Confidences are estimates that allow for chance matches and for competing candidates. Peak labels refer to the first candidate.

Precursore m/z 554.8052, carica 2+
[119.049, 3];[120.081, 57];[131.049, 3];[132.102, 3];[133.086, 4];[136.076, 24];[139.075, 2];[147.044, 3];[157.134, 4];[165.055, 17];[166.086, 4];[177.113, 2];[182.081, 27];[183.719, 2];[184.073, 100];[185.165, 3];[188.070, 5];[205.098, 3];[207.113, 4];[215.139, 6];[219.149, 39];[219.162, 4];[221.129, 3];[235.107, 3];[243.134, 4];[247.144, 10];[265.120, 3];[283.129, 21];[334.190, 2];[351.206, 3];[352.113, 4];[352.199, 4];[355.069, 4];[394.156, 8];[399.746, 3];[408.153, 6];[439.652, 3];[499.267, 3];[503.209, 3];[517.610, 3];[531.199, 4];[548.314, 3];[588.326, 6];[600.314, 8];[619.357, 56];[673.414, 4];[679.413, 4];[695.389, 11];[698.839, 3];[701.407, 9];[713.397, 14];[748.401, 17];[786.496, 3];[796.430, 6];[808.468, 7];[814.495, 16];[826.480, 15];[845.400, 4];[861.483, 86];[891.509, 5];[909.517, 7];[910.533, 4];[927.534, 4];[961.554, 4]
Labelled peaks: {"182.081": "y1 +Y", "283.129": "y2 +T", "499.267": "b4", "600.314": "b5 +T", "713.397": "b6 +L", "826.480": "b7 +L", "927.534": "b8 +T", "265.120": "y2-H2O", "695.389": "b6-H2O", "808.468": "b7-H2O", "909.517": "b8-H2O", "221.129": "a2", "334.190": "TLH-H2O internal", "352.199": "TLH internal", "120.081": "immonium F", "136.076": "immonium Y"}
Best candidate: FTLHTLLTY
Estimated probability: 99%
Chemical formula: C54H81N11O14 | Explained intensity: 30% | Cleavages seen: 5 of 8 | Observed mass: 1107.596 Da

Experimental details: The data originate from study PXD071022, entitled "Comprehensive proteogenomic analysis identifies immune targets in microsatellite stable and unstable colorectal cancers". The origin of the sample is Homo sapiens. Experimental condition: material: primary tumor tissue (colon); clinical group: gastrointestinal stromal tumor; extract: HLA class I peptides (W6/32 immunoprecipitation). Keep in mind that nobody digested this sample with a protease before measuring it. For these measurements the instrument was Orbitrap Ascend.